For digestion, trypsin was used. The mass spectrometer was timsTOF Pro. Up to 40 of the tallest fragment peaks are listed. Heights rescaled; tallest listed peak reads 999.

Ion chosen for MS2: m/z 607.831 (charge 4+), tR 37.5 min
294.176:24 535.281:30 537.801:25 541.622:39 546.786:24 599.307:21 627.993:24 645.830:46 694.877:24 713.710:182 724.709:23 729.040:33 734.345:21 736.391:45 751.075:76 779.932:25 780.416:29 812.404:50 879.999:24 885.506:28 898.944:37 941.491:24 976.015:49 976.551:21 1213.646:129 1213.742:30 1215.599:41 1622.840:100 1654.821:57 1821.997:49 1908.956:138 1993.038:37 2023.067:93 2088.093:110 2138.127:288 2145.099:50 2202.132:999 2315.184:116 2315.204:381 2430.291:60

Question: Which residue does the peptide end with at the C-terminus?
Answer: Lysine, symbol K.

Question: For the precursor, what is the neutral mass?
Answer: With 1.00728 as the proton mass, (m/z − 1.00728) × 4 = 2427.295 Da.

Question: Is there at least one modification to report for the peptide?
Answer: Yes, it has oxidation on M15.

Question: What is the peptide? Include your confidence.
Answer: IIGGHEAKPHSRPYM(ox)AFLLFK
ID confidence: 0.99

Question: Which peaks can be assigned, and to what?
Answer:
294.18 y2+
885.51 y7+
694.88 y11++
1622.84 y13+
541.62 y13+++
1822.00 y15+
976.02 y16++
2088.09 y17+
2145.10 y18+
2202.13 y19+
2315.20 y20+
1908.96 b17+
2138.13 y19-CH4SO+

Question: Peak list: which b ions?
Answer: b17.